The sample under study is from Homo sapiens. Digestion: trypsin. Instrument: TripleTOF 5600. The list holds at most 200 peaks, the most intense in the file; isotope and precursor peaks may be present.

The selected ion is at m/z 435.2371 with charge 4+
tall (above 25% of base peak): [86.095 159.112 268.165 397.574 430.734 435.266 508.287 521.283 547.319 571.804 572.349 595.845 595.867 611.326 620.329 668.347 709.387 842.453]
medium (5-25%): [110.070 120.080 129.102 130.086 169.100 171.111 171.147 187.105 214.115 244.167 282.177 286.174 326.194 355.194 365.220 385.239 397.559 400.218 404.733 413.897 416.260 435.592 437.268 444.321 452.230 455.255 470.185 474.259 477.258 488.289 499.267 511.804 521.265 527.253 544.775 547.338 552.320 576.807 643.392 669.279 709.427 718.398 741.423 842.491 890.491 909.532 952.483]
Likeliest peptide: VSVVNPTAQC(+57.02)THALLK (prob. 0.99)
Modifications: carbamidomethylation on C10; Molecular formula: C75H128N22O23S; Precursor error: -2.9 ppm; Intensity explained: 36%; Bond coverage: 8 of 15; Protein match: Glypican-4 (GPC4, O75487); Position in protein: 235-250; Protein's organism: Homo sapiens; Residues the ladder does not order: V1-S2, A8-Q9, C10-H12, A13-K16
Peaks accounted for: 444.321 -> y4, 842.453 -> y7 +C(+57.02)TH, 521.283 -> y9++ +AQ, 571.804 -> y10++ +T, 620.329 -> y11++ +P, 413.897 -> y11+++, 187.105 -> b2 +VS, 286.174 -> b3 +V, 385.239 -> b4 +V, 129.102 -> y1-H2O, 130.086 -> y1-NH3, 611.326 -> y11-H2O++, 668.347 -> y12-H2O++, 169.100 -> b2-H2O, 268.165 -> b3-H2O, 159.112 -> a2, 430.734 -> precursor-H2O++++, 400.218 -> int. SVVN, 470.185 -> int. C(+57.02)THA, 86.095 -> L/I immonium, 110.070 -> H immonium